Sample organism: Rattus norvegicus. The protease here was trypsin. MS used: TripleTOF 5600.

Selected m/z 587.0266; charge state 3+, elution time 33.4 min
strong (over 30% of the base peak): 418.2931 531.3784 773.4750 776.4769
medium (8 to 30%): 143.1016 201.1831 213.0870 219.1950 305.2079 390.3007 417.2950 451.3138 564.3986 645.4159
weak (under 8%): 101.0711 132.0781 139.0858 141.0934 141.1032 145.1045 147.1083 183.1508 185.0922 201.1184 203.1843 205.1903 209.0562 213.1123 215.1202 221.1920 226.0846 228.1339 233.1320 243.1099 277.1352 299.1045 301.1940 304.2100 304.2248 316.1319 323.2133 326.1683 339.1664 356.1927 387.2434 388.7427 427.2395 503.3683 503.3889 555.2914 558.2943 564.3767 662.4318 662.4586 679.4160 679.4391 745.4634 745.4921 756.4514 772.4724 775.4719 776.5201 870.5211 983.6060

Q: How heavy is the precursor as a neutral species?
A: (m/z − 1.00728) × 3 = 1758.058 Da.

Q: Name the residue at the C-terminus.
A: Lysine [K].

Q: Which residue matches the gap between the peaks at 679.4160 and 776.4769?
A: Observed difference: 97.0609. Matching residue: proline (P). Residue mass: 97.0528.

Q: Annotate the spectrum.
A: 101.0711 (imm. Q) | 185.0922 (internal-PD-CO) | 213.0870 (internal-PD) | 228.1339 (internal-IN) | 305.2079 (cleaved tag) | 326.1683 (internal-LPD) | 356.1927 (internal-INQ) | 388.7427 (y_4^2+) | 390.3007 (a_1) | 418.2931 (b_1) | 451.3138 (y_1) | 503.3889 (a_2) | 531.3784 (b_2) | 564.3986 (y_2) | 645.4159 (b_3) | 679.4160 (y_3) | 756.4514 (b_4-NH3) | 773.4750 (b_4) | 776.4769 (y_4) | 870.5211 (b_5) | 983.6060 (b_6)

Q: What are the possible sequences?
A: [+304.2054]-LINQPLPDLK[+304.2054]
Match probability: 0.99